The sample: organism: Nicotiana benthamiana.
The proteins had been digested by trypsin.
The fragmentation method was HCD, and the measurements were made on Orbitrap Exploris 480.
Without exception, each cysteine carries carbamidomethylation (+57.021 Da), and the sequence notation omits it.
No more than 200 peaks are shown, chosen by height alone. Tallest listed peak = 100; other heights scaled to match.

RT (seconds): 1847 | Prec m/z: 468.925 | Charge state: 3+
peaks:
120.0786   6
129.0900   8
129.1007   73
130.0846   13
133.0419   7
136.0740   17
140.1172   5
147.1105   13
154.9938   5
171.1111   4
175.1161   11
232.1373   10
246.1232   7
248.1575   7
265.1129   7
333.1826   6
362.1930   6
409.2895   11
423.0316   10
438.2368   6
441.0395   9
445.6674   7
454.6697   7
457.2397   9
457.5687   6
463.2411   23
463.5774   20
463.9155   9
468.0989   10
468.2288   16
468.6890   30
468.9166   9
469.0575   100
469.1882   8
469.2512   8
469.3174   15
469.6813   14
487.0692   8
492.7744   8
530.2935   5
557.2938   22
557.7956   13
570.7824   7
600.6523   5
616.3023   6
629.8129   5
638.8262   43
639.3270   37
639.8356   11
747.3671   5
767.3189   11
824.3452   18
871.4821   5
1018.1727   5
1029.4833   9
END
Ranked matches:
- KYELGRQPANTK, probability 0.99
Mods: none
Formula: C61H101N19O19
Calculated mass: 1403.7521 Da
Share of listed intensity explained: 46%
Backbone bonds with an ion: 8 of 11
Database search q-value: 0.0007
Measured neutral mass: 1403.753 Da
Interpreted peaks: 147.11 is y1 +K, 248.16 is y2 +T, 362.19 is y3 +N, 530.29 is y5 +PA, 871.48 is y8 +GRQ, 492.77 is y9++ +L, 557.29 is y10++ +E, 638.83 is y11++ +Y, 438.24 is b7++, 629.81 is b11++, 129.10 is y1-H2O, 130.08 is y1-NH3, 570.78 is b10-NH3++, 463.24 is precursor-NH3+++, 468.92 is precursor+++, 136.07 is Imm-Y, 463.58 is precursor-NH3+++ isotope, 463.92 is precursor-NH3+++ 2nd isotope, 469.25 is precursor+++ isotope, 557.80 is y10++ isotope, 639.33 is y11++ isotope